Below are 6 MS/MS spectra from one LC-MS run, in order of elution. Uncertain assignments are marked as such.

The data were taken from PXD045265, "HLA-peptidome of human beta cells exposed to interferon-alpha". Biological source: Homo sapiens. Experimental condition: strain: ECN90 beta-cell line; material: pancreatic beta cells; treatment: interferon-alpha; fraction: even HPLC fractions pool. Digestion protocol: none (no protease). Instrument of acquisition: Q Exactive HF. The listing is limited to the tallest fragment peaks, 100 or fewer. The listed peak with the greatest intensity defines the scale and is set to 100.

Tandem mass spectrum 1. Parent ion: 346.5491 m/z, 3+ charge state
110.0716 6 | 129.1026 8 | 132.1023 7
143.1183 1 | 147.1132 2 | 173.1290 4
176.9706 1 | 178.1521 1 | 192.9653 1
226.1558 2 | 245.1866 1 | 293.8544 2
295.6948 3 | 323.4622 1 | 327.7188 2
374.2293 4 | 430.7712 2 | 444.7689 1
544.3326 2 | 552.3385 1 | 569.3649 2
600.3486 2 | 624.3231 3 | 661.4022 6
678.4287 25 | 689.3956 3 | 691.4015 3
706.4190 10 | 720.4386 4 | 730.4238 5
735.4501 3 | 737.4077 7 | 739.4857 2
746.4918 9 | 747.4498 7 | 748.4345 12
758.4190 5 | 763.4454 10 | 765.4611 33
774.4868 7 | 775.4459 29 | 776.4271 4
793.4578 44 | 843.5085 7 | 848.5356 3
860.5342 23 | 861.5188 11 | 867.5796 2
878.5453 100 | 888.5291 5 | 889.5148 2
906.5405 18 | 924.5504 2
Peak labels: 110.0716 is H immonium, 132.1023 is y1, 245.1866 is y2, 444.7689 is b7-H2O²⁺, 552.3385 is b4-NH3, 569.3649 is b4, 678.4287 is a5, 689.3956 is b5-NH3, 706.4190 is b5, 765.4611 is a6, 775.4459 is b6-H2O, 776.4271 is b6-NH3, 793.4578 is b6, 878.5453 is a7, 888.5291 is b7-H2O, 889.5148 is b7-NH3, 906.5405 is b7
Leading candidate: RRKQHSLL
Reliability: 90%
Modifications: none; Mass error: +0.1 ppm; Bonds covered: 4 of 7; Neutral mass: 1036.625 Da

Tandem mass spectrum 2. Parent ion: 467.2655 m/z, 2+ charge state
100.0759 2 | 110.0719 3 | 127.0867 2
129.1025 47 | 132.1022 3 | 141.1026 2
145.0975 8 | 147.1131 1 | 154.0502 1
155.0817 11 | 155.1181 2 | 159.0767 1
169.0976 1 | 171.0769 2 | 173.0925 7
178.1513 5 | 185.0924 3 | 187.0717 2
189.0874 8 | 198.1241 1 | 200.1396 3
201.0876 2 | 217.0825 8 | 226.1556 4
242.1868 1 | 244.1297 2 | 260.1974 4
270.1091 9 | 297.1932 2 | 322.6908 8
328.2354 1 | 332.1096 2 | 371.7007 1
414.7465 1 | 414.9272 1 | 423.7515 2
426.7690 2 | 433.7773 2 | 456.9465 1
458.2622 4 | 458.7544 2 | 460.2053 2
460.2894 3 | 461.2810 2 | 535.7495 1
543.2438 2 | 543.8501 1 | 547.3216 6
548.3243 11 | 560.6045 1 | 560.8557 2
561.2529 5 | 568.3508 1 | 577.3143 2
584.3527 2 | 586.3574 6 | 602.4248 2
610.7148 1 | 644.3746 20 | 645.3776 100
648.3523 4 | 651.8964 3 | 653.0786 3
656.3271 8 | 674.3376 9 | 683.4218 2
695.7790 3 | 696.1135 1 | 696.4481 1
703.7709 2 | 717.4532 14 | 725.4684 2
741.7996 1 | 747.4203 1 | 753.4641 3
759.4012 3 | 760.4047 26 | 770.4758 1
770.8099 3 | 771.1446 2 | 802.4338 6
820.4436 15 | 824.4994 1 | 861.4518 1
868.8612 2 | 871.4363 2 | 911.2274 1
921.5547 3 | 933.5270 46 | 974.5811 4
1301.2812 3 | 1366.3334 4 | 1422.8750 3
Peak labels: 132.1022 is y1, 189.0874 is a2, 217.0825 is b2, 242.1868 is y2-H2O, 260.1974 is y2, 332.1096 is b3, 414.7465 is y7-H2O²⁺, 423.7515 is y7²⁺, 458.2622 is precursor-H2O²⁺, 458.7544 is precursor-NH3²⁺, 460.2053 is b4, 543.2438 is b5-H2O, 561.2529 is b5, 602.4248 is y5, 656.3271 is b6-H2O, 674.3376 is b6, 717.4532 is y6, 802.4338 is b7, 933.5270 is precursor
Leading candidate: SEDKTIKI
Reliability: 98%
Modifications: none; Mass error: -1.5 ppm; Bonds covered: 7 of 7; Neutral mass: 932.516 Da
Probably co-isolated: ATDPSARTL, charge 2, m/z 466.25; its peaks: 173.0925 is b2, 460.2894 is y4, 547.3216 is y5, 644.3746 is y6, 759.4012 is y7

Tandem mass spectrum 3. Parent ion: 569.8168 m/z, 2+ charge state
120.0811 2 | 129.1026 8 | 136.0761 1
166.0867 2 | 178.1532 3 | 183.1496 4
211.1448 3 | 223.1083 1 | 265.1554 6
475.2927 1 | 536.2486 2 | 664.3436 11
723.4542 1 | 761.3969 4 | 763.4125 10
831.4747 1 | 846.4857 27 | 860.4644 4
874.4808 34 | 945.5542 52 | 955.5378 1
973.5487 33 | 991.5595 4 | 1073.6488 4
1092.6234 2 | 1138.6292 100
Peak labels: 120.0811 is F immonium, 136.0761 is Y immonium, 166.0867 is y1, 223.1083 is a2, 265.1554 is y2, 475.2927 is y4, 536.2486 is b4, 664.3436 is b5, 761.3969 is b6, 846.4857 is a7, 874.4808 is b7, 945.5542 is a8, 955.5378 is b8-H2O, 973.5487 is b8, 1138.6292 is precursor
Leading candidate: SYREKPIVF
Reliability: 95%
Modifications: none; Mass error: +0.7 ppm; Bonds covered: 5 of 8; Neutral mass: 1137.619 Da

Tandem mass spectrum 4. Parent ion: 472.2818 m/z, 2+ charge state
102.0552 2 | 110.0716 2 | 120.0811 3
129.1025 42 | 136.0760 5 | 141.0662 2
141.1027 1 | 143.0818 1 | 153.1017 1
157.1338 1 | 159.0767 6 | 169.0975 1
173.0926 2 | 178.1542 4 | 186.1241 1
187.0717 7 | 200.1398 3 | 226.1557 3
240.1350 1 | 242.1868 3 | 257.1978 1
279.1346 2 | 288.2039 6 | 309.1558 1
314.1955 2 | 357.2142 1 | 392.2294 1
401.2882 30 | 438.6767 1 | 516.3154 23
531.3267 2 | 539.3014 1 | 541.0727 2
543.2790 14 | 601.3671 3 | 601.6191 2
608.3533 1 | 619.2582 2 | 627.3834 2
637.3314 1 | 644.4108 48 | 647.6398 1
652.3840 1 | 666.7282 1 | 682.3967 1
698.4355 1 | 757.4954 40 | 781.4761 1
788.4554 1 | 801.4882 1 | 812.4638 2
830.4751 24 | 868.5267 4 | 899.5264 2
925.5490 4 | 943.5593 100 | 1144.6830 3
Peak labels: 102.0552 is E immonium, 159.0767 is a2, 187.0717 is b2, 242.1868 is internal IK, 288.2039 is y2, 314.1955 is y5-NH3²⁺, 357.2142 is internal IKD, 401.2882 is y3, 516.3154 is y4, 543.2790 is b5, 627.3834 is y5-NH3, 644.4108 is y5, 757.4954 is y6, 812.4638 is b7, 868.5267 is y7-H2O, 943.5593 is precursor
Leading candidate: GEIKDIRL
Reliability: 98%
Modifications: none; Mass error: -0.8 ppm; Bonds covered: 6 of 7; Neutral mass: 942.549 Da

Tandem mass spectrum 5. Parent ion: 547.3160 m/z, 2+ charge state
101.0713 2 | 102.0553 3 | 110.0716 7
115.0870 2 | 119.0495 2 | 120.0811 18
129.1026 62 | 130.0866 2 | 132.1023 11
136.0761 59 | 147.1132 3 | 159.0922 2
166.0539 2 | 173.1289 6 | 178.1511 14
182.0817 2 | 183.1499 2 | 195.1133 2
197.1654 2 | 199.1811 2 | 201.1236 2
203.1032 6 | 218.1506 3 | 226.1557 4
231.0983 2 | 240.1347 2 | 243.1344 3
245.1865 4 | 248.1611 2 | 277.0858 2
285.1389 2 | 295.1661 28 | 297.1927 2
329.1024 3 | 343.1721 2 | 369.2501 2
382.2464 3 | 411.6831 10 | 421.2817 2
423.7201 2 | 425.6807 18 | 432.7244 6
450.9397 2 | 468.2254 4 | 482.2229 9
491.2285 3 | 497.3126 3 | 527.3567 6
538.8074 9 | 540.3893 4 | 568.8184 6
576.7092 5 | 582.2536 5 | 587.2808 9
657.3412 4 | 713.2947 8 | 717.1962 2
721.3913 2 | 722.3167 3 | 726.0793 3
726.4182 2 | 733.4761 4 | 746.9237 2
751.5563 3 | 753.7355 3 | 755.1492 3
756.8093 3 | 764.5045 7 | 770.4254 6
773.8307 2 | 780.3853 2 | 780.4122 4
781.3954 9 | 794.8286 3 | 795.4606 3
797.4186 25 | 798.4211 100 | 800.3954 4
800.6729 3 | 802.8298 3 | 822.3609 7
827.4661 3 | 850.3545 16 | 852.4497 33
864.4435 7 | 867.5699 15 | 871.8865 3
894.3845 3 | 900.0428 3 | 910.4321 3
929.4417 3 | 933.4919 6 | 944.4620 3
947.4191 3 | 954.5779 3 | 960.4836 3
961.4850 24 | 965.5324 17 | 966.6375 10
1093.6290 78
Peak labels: -
Leading candidate: none found
Neutral mass: 1092.617 Da

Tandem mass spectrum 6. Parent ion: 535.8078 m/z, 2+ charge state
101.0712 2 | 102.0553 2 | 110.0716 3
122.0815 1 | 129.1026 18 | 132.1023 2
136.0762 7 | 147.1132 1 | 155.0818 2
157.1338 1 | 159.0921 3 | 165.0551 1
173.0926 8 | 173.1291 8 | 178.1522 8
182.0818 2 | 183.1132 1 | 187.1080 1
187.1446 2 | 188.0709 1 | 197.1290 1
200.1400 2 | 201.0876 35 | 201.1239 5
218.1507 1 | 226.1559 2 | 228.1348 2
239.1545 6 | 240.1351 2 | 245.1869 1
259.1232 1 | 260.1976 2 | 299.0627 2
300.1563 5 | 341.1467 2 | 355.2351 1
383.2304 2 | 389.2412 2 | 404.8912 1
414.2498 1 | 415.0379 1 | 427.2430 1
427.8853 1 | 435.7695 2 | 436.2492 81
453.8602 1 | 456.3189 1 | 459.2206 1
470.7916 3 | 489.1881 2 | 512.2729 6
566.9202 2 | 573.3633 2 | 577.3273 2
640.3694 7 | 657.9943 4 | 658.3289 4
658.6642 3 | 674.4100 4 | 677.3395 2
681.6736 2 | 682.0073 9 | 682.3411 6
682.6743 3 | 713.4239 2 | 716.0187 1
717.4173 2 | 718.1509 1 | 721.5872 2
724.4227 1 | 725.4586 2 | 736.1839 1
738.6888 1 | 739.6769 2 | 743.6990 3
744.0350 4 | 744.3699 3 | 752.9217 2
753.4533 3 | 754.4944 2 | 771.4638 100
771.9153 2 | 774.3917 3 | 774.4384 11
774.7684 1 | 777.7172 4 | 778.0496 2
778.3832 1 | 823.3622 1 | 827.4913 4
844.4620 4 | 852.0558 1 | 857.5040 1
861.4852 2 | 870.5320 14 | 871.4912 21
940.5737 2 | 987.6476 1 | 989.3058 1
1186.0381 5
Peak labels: 102.0553 is E immonium, 132.1023 is y1, 173.0926 is a2, 201.0876 is b2, 260.1976 is y2, 300.1563 is b3, 383.2304 is internal PTAL, 389.2412 is y3, 435.7695 is y8²⁺, 512.2729 is internal PTALE, 573.3633 is y5, 640.3694 is internal PTALEK, 674.4100 is y6, 753.4533 is y7-H2O, 771.4638 is y7, 870.5320 is y8
Leading candidate: AEVPTALEKI
Reliability: 98%
Modifications: none; Mass error: -0.8 ppm; Bonds covered: 7 of 9; Neutral mass: 1069.601 Da